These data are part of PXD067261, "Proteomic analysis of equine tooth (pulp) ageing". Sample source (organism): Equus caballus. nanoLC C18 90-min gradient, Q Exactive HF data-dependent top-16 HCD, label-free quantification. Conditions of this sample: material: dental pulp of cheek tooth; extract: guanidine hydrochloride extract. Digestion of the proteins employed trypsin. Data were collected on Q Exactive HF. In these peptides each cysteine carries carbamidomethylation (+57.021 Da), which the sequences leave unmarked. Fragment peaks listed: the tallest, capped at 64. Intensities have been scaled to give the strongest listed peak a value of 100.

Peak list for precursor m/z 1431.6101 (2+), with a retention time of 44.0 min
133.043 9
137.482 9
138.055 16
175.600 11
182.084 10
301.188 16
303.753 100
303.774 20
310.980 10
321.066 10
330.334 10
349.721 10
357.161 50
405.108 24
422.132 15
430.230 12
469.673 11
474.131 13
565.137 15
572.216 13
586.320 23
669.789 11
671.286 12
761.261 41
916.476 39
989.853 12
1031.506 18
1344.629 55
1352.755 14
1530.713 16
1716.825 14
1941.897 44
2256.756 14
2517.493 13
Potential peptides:
1. DECCPVCPEGQVSPTDDQTTGVEGPK (probable)
Modified residues: only the fixed ones
Mass error: +9.3 ppm
Share of listed intensity explained: 49%
Bonds covered: 10 of 25
Protein: Collagen type I alpha 1 chain (COL1A1, A0A9L0RB71)
Precursor neutral mass: 2861.206 Da
Residues the ladder does not order: D1-C3, P5-V6, P8-S13, P14-D16, Q18-T20, G21-V22, G24-K26
Explained peaks:
y3 301.188
y4 430.230
y6 586.320
y9 916.476
y10 1031.506
y13 1344.629
y19 1941.897
b3 405.108
b4 565.137
b6 761.261
internal CPV 357.161
C(cam) immonium 133.043